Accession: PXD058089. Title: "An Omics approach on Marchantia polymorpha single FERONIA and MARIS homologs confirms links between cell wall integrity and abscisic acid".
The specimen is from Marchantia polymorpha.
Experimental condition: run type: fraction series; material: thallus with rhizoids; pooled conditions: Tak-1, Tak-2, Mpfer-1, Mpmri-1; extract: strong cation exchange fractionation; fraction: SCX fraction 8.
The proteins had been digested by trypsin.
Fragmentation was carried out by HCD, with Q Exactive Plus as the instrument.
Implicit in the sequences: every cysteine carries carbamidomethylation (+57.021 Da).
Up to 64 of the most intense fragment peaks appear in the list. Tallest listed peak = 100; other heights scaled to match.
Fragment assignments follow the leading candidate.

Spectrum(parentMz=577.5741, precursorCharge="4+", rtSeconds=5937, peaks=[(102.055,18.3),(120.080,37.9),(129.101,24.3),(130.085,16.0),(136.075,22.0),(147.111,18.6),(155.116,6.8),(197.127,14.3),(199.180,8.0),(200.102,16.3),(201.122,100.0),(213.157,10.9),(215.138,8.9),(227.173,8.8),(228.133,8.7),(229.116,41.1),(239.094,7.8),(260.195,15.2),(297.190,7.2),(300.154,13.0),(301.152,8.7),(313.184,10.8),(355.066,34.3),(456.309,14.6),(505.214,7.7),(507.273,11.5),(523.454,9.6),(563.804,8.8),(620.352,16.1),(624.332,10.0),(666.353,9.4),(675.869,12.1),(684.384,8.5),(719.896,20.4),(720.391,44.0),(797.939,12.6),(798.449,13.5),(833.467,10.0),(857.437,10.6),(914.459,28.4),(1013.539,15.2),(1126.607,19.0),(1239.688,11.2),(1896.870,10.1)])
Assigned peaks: immonium F at 120.080; y1-H2O at 129.101; y1-NH3 at 130.085; y1 at 147.111; internal-TL-H2O at 197.127; internal-LL-CO at 199.180; internal-AQ at 200.102; a2 at 201.122; internal-LV at 213.157; internal-TL at 215.138; internal-LL at 227.173; internal-AGV at 228.133; b2 at 229.116; y2 at 260.195; b3 at 300.154; internal-AQL at 313.184; y9++ at 507.273; y10++ at 563.804; y11++ at 620.352; b7-H2O at 624.332; y12-NH3++ at 675.869; y12++ at 684.384; y13++ at 719.896; y6 at 720.391; y15++ at 797.939; y16++ at 833.467; y7 at 857.437; y8 at 914.459; y9 at 1013.539; y10 at 1126.607; y11 at 1239.688
Best hit: DLAAGTLAGVAQLLVGHPFDTIK
Match probability: 0.99
Elemental formula: C105H171N27O31
Monoisotopic mass: 2306.2634 Da
Precursor mass error: +1.7 ppm
Intensity explained: 78%
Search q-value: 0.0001
Measured neutral mass: 2306.267 Da